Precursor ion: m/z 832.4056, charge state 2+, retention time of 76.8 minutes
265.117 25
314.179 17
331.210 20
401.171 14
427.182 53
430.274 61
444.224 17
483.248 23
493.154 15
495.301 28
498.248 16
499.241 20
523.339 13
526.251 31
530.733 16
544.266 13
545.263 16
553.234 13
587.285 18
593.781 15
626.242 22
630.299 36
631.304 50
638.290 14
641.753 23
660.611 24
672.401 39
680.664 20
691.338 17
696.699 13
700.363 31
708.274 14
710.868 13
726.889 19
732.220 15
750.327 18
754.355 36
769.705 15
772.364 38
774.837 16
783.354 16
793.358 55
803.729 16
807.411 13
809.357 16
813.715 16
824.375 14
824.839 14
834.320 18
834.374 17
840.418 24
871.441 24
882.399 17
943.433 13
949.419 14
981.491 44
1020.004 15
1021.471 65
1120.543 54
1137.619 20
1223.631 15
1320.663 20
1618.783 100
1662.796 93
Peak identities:
- 444.22: y4
- 630.30: y5
- 793.36: y6
- 1021.47: y8
- 1120.54: y9
- 1320.66: y11
- 544.27: b5
- 772.36: b7
- 871.44: b8
- 427.18: b4-H2O
- 526.25: b5-H2O
- 754.36: b7-H2O
Top candidate: DEVTVVEVYWPDGR, almost certain
Molecular formula: C75H110N18O25
Precursor mass error: +4.6 ppm
Bond coverage: 7 of 13

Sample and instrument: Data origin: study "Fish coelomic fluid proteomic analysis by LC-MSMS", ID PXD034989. Digestion was done with trypsin. Measured on timsTOF Pro.